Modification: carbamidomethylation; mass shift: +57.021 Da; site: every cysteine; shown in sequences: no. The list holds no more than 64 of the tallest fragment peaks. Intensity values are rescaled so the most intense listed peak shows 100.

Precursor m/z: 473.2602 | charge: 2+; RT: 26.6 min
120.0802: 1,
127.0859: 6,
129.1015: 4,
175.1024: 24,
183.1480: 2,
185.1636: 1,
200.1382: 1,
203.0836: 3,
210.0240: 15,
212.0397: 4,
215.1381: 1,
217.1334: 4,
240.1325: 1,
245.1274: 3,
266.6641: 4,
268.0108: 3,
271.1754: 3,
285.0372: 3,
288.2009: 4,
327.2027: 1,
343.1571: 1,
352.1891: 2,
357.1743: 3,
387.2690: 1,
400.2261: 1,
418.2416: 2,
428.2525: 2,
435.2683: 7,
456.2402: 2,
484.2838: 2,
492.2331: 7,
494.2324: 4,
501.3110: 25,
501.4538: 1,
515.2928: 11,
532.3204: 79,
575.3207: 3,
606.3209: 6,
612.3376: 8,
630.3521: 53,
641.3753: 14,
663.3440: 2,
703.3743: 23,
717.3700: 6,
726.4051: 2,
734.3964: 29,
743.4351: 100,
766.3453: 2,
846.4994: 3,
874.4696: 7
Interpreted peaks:
288.2009	y2
387.2690	y3
501.3110	y4
630.3521	y5
743.4351	y6
874.4696	y7
203.0836	b2
271.1754	y2-NH3
484.2838	y4-NH3
612.3376	y5-H2O
726.4051	y6-NH3
327.2027	int. NVL
343.1571	int. ENV
357.1743	int. LEN
456.2402	int. LENV
Assignment: AMLENVLR (99%)
Modifications: none; Mass error: -5.8 ppm; Cleavages seen: 6 of 7; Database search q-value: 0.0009; Observed mass: 944.506 Da; Order not shown by the fragments: L7-R8

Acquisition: The biological source of the sample is Polytomella sp. SAG 198.80. Enzyme used for proteolysis: trypsin. Source instrument: Q Exactive HF.